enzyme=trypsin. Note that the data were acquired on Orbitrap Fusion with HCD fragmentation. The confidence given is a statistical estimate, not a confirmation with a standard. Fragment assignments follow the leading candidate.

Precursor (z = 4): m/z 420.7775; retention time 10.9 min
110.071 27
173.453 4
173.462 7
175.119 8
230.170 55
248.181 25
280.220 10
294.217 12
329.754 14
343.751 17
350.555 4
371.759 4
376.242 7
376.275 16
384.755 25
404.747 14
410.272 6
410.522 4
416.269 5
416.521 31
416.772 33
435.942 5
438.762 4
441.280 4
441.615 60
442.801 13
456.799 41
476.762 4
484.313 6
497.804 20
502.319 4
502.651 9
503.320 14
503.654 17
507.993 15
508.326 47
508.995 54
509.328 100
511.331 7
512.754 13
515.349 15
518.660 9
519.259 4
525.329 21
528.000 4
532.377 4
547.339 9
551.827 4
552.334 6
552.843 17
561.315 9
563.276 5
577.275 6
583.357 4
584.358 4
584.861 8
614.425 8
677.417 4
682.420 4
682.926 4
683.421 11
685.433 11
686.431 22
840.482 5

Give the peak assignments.
  376.275 y1
  532.377 y2
  384.755 y4^2
  497.804 y6^2
  547.339 y7^2
  294.217 b1^2
  343.751 b2^2
  456.799 b4^2
  525.329 b5^2
  350.555 b5^3
  515.349 y2-NH3
  376.242 y4-NH3^2
  416.521 p-NH3^4
  110.071 imm. H
  230.170 tag ion
  416.772 p-NH3^4 13C

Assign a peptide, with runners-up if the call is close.
[+229.1629]-K[+229.1629]VPEHVRK[+229.1629]
How sure: 99%